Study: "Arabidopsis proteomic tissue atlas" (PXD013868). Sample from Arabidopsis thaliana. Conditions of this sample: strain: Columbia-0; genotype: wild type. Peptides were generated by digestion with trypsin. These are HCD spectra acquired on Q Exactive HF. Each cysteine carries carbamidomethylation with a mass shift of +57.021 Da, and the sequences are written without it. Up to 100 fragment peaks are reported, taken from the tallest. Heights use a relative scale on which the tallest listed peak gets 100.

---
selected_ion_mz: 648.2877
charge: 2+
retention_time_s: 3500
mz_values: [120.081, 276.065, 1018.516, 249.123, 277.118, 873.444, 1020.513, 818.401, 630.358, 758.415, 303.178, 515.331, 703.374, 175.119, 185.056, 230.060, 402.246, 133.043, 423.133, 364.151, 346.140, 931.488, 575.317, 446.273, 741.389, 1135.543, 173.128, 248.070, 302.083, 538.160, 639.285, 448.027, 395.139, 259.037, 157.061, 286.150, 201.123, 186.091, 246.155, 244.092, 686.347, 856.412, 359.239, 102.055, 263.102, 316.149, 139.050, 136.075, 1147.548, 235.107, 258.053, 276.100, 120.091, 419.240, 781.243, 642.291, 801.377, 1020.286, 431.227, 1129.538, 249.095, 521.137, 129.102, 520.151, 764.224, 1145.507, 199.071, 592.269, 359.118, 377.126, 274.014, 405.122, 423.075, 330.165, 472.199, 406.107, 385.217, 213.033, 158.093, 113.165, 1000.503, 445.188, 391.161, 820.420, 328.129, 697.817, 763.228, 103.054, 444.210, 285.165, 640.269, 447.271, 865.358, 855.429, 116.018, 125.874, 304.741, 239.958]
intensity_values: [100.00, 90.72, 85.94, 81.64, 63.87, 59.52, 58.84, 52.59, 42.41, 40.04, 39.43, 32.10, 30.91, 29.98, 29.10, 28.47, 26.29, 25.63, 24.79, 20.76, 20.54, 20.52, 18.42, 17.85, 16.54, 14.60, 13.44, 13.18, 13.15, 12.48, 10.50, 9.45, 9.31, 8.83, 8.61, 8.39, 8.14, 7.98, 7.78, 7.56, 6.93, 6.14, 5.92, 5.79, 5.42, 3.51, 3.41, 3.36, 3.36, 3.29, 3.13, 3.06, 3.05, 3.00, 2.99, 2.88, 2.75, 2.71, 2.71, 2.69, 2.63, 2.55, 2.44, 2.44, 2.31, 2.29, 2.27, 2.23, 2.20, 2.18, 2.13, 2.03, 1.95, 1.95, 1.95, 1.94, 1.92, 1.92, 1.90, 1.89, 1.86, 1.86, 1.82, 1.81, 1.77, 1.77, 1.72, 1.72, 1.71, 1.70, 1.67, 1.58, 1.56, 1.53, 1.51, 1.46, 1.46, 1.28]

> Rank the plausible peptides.
CDFDQDLVQR
Chance of being right: 0.99
Could also be: -

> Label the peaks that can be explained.
y1 175.119; y2 303.178; y3 402.246; y4 515.331; y5 630.358; y6 758.415; y7 873.444; y8 1020.513; y9 1135.543; b2 276.065; b3 423.133; b4 538.160; b6 781.243; y1-17 158.093; y2-18 285.165; y2-17 286.150; y3-17 385.217; y6-17 741.389; y7-18 855.429; y7-17 856.412; b2-18 258.053; b3-18 405.122; b4-18 520.151; b6-18 763.228; b6-17 764.224; a1 133.043; a2 248.070; a3 395.139; p-18^2 639.285; int DF-28 235.107; int DQ 244.092; int DF 263.102; int DQD 359.118; int FDQ 391.161; imm(F) 120.081
Looks chimeric with: FESLDQESLAR (2+, m/z 647.82): y2 246.155; b2 277.118; y3 359.239; b3 364.151; y4 446.273; y5 575.317; y6 703.374; y7 818.401; y8 931.488; y9 1018.516